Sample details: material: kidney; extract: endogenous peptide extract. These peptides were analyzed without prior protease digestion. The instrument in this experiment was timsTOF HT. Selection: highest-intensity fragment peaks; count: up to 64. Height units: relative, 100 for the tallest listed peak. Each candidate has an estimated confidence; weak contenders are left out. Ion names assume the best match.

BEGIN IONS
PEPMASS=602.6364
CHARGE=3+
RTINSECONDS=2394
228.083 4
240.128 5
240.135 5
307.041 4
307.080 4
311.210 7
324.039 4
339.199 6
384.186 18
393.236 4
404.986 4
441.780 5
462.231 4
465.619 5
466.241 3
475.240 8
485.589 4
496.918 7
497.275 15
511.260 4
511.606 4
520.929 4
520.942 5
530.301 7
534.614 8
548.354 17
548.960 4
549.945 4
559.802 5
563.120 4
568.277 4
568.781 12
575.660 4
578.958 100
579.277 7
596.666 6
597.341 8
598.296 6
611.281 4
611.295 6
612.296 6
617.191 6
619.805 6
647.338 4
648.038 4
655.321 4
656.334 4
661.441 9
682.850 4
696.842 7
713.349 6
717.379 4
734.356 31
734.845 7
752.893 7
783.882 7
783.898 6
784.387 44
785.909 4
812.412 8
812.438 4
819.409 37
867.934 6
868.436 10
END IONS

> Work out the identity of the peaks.
384.186  y3
497.275  y4
612.296  y5
713.349  y6
812.412  y7
475.240  y8 2+
568.277  y9 2+
734.356  y12 2+
783.882  y13 2+
819.409  y14 2+
867.934  y15 2+
578.958  y15 3+
240.135  b3
339.199  b4
655.321  b12 2+
466.241  y8-H2O 2+
696.842  y11-H2O 2+
311.210  a4
868.436  y15 2+ M+1

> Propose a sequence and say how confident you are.
APAVGQFWHVTDLHLD
How sure: 99%